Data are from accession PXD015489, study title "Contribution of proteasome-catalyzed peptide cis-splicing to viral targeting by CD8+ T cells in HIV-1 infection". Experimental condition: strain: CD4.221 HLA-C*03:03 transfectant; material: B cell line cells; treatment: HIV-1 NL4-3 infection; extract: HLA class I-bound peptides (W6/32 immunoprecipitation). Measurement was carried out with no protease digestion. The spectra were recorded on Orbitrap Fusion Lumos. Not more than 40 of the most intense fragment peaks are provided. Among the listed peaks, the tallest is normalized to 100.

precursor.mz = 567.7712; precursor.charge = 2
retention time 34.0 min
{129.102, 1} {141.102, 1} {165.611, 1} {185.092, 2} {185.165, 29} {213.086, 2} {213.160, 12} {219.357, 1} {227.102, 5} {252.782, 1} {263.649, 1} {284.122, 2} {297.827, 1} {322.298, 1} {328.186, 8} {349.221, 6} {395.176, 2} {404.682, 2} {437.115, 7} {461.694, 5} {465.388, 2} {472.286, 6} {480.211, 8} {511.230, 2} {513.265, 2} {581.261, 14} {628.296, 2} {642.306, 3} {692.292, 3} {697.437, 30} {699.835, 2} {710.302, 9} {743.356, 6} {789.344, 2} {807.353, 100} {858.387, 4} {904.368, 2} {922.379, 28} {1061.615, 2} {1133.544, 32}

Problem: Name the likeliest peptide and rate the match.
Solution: IVDPETGKEM(ox)
Assignment confidence: almost certain, 99%

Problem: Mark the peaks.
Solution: y4 = 480.211; y5 +T = 581.261; y6 +E = 710.302; y7 +P = 807.353; y8 +D = 922.379; y8++ = 461.694; y9++ +V = 511.230; b2 +IV = 213.160; b3 +D = 328.186; y6-H2O = 692.292; y7-CH4SO = 743.356; y7-H2O = 789.344; y7-H2O++ = 395.176; y8-CH4SO = 858.387; y8-H2O = 904.368; a2 = 185.165; int. DP-CO = 185.092; int. DP = 213.086; int. PE = 227.102; int. PETGK = 513.265; int. PETGKE = 642.306

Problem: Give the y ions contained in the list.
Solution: y4, y5, y6, y7, y8 and y9.

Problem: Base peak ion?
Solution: Assignment for m/z 807.353: y7, i.e. the last 7 residues (PETGKEM), charge 1+.

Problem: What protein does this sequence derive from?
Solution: Plectin (PLEC, Q15149), residues 4280 to 4289.